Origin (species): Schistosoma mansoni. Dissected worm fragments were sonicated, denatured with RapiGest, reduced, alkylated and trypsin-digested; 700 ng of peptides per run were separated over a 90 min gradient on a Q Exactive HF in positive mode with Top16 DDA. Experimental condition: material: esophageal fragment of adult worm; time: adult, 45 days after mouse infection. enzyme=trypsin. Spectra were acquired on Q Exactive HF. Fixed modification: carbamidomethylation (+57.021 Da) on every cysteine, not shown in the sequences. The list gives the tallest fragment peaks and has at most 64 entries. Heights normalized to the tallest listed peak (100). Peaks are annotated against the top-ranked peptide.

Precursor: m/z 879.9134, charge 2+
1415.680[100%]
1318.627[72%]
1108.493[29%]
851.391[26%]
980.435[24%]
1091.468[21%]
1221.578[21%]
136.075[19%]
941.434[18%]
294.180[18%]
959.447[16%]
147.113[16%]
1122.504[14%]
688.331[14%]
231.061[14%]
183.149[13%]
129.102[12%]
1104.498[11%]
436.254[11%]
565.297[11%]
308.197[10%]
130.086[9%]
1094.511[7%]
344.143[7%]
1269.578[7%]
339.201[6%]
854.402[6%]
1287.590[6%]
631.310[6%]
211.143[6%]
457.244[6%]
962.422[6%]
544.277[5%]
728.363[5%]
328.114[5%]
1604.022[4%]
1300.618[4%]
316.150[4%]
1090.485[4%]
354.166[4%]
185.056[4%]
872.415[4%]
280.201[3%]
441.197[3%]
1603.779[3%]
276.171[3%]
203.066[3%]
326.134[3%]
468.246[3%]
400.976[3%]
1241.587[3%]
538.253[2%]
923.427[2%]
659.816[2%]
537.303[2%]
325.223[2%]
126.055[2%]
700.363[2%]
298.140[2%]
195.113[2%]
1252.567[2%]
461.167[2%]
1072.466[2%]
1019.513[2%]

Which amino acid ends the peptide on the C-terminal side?
Lysine (K)

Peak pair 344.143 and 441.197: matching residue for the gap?
For a gap of 97.054, the match is proline (P), with residue mass 97.053.

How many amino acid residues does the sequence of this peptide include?
It has 15 residues.

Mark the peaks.
y1 +K = 147.11 | y2 +F = 294.18 | y3 +Y = 457.24 | y4 +S = 544.28 | y5 +S = 631.31 | y6 +G = 688.33 | y7 +Y = 851.39 | y8 +E = 980.44 | y9 +Q = 1108.49 | y10 +I = 1221.58 | y11 +P = 1318.63 | y11++ = 659.82 | y12 +P = 1415.68 | b2 +DD = 231.06 | b3 +L = 344.14 | b4 +P = 441.20 | b5 +P = 538.25 | y1-H2O = 129.10 | y1-NH3 = 130.09 | y2-H2O = 276.17 | y8-H2O = 962.42 | y9-H2O = 1090.49 | y9-NH3 = 1091.47 | y11-H2O = 1300.62 | b3-H2O = 326.13 | a2 = 203.07 | a3 = 316.15 | int LP-CO = 183.15 | int PP = 195.11 | int LP = 211.14 | int LPP = 308.20 | int PIQ = 339.20 | int PPIQ = 436.25 | int PIQE = 468.25 | int PPIQE = 565.30 | int PPIQEY = 728.36 | Y immonium = 136.08

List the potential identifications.
DDLPPIQEYGSSYFK
Confidence: high, 99%